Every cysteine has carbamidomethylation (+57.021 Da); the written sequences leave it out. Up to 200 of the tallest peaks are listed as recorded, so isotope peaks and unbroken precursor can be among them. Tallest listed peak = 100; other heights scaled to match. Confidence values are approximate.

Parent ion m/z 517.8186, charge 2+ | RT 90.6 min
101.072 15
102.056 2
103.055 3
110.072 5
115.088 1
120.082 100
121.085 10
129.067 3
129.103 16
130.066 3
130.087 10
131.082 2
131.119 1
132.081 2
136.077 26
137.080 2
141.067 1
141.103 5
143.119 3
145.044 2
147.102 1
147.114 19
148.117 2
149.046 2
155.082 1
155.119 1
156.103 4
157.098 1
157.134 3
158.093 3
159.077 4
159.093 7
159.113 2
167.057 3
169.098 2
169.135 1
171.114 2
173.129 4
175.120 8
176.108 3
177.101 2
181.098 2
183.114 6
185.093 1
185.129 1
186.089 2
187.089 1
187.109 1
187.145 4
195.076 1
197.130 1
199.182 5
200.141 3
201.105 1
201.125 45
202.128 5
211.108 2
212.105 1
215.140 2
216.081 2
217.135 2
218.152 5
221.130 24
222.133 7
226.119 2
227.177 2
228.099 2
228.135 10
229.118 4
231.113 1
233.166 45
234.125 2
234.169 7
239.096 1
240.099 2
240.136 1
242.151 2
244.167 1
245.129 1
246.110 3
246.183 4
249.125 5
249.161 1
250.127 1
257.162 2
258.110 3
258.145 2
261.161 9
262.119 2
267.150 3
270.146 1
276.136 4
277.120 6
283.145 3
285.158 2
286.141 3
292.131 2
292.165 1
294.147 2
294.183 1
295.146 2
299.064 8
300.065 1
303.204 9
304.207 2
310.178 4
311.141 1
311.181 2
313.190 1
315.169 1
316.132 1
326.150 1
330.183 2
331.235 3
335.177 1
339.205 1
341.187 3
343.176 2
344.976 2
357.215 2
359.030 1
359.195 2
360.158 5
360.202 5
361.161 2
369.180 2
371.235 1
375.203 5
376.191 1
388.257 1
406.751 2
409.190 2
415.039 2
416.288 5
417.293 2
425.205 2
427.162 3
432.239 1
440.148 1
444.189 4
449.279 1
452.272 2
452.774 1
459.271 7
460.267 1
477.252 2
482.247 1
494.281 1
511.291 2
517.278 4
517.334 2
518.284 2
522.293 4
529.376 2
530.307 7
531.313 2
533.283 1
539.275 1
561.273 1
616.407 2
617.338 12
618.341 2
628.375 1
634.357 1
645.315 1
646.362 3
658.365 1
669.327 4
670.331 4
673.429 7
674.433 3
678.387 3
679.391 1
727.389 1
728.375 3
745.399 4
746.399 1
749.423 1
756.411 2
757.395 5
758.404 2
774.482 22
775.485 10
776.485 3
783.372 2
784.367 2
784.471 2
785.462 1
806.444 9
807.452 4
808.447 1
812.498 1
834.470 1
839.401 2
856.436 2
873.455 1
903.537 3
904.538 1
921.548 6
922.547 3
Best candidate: IFTGSLLGVK
Confidence: near certain
Competing matches: none in contention
Mods: none; Elemental formula: C49H83N11O13; Intensity explained: 38%; Cleavages seen: 9 of 9; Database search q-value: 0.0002; From protein: Coatomer subunit beta' (SEC27, A0A1D8PPV5); Measured neutral mass: 1033.623 Da
Fragment ions: 120.082 is F immonium; 121.085 is F immonium M+1; 129.103 is y1-H2O; 130.087 is y1-NH3; 147.114 is y1; 148.117 is y1 M+1; 228.099 is int. TGS-H2O; 233.166 is a2; 234.169 is a2 M+1; 240.136 is int. GSL-H2O; 246.110 is int. TGS; 246.183 is y2; 258.145 is int. GSL; 261.161 is b2; 303.204 is y3; 304.207 is y3 M+1; 359.195 is int. TGSL; 371.235 is int. GSLL; 416.288 is y4; 417.293 is y4 M+1; 452.272 is y9-H2O²⁺; 452.774 is y9-H2O²⁺ M+1; 529.376 is y5; 616.407 is y6; 673.429 is y7; 674.433 is y7 M+1; 774.482 is y8; 775.485 is y8 M+1; 776.485 is y8 M+2; 903.537 is y9-H2O; 904.538 is y9-H2O M+1; 921.548 is y9; 922.547 is y9 M+1

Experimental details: Source species: Candida albicans. Recorded for this sample: material: isolated mitochondria; extract: FASP trypsin digest. The enzyme used for digestion was trypsin. Data were collected with HCD fragmentation on LTQ Orbitrap Elite.